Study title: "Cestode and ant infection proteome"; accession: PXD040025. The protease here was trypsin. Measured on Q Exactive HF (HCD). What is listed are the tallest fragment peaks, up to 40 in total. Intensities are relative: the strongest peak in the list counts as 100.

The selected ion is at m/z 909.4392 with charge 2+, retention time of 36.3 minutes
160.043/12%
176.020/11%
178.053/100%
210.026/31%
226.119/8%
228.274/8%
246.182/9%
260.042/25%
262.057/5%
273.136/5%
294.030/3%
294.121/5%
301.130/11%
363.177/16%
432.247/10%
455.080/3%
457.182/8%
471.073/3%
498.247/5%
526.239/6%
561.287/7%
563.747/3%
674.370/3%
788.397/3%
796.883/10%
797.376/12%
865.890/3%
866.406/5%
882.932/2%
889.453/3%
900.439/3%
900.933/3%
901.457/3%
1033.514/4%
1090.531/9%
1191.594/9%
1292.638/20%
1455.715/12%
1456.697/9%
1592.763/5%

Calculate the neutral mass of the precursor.
From (m/z − 1.00728) × 2 we get 1816.864 Da.

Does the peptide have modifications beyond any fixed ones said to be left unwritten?
No.

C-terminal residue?
K = lysine.

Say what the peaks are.
226.119  b2
246.182  y2
363.177  b3
432.247  y4
498.247  a4
526.239  b4
561.287  y5
563.747  b11-H2O++
674.370  y6
796.883  y15++
889.453  y8
900.439  p-H2O++
900.933  p-NH3++
1033.514  y10
1090.531  y11
1191.594  y12
1292.638  y13
1455.715  y14
1592.763  y15

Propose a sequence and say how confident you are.
PQHYTTGGSTNIEGEVK
Confidence: 99%

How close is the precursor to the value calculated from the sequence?
We calculate m/z 909.4369, so the error is +2.6 ppm.

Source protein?
Apolipophorins (LOC112453878, A0A6J1PMU0, Temnothorax curvispinosus), residues 3130 to 3146; number of other genes with the same peptide: 1.

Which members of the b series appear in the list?
b2, b3 and b4.